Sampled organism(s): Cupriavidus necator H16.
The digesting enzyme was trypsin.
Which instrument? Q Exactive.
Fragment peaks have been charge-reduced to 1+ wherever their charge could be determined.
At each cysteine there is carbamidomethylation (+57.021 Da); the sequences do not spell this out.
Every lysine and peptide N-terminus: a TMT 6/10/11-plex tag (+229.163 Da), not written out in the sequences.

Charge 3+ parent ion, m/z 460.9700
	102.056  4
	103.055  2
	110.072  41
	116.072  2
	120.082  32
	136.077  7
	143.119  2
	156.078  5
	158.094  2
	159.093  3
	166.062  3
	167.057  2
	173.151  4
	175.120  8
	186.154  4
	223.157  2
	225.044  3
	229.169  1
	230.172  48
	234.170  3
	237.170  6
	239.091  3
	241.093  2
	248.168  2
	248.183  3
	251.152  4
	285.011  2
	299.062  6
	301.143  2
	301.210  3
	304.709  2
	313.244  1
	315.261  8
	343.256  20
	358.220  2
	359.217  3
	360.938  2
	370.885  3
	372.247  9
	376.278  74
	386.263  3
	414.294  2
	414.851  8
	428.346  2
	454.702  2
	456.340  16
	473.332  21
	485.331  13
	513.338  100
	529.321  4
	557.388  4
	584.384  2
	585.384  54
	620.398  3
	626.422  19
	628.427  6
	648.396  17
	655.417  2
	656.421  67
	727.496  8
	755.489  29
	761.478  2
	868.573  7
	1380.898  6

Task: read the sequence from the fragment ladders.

In neutral form, the 3+ precursor at m/z 460.9700 has a mass of 1379.888 Da.

The y-ion series, read from the C-terminus, with a start of 19.018 (water plus a proton):
y1 376.278: +357.260 = K(+229.16)
y2 513.338: +137.060 = H
y3 626.422: +113.084 = L/I
From the end of the y ladder to the whole peptide (MH+): 754.47 = unidentified residues

Here is the b series, read from the N-terminus and starting from a proton (1.007):
b1 343.256: +342.249 = L/I with the terminal +229.16
b2 456.340: +113.084 = L/I
b3 585.384: +129.044 = E
b4 656.421: +71.037 = A
b5 755.489: +99.068 = V
b6 868.573: +113.084 = L/I
MH+ less water exceeds the last b ion by 494.31, corresponding to a gap (could be H + K(+229.16), in either order)

LLEAVLHK matches; calculated mass 1379.891 Da. Caveat: nothing in these steps tells L from I.

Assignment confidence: near certain, 99%
Fragment annotation:
y1	376.28
y2	513.34
y3	626.42
b1	343.26
b2	456.34
b3	585.38
b4	656.42
b5	755.49
b6	868.57
a1	315.26
a2	428.35
a3	557.39
a4	628.43
a5	727.50
precursor	1380.90
int(LH-CO)	223.16
int(LH)	251.15
imm E	102.06
imm H	110.07
tag ion	230.17